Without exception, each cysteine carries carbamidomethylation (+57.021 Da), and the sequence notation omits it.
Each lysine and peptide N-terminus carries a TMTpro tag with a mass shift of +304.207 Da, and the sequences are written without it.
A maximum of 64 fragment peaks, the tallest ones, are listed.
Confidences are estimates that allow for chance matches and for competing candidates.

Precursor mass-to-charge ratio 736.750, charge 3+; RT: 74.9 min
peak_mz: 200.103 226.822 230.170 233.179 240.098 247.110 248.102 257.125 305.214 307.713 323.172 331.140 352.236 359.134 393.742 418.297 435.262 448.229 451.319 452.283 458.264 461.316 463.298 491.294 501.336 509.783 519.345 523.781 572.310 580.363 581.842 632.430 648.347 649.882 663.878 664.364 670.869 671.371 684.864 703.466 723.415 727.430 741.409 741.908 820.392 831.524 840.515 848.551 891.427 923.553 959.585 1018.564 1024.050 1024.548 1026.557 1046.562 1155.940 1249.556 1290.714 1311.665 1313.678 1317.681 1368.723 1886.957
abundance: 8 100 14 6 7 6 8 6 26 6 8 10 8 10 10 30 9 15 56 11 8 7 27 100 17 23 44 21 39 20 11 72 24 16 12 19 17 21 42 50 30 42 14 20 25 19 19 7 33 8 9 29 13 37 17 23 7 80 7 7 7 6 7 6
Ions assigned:
y1 +K: 451.319
y2 +E: 580.363
y3 +F: 727.430
y4 +L: 840.515
y7++ +PPQ: 581.842
b1 +R: 461.316
b4++ +VPE: 393.742
b5++ +T[Formyl]: 458.264
b6 +M: 1046.562
b6++: 523.781
b7++ +P: 572.310
b9 +PQ: 1368.723
b9++: 684.864
b10++ +L: 741.409
a6: 1018.564
PPQ internal: 323.172
tag ion: 305.214
b10++ isotope: 741.908
Plausible peptides:
  RVPET[Formyl]MPPQLFEK (confidence 90%)
Neutral mass: 2207.228 Da
Stretches of unproven order: V2-E4, P8-Q9

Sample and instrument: The proteins had been digested by trypsin. The spectra were recorded on Orbitrap Fusion Lumos.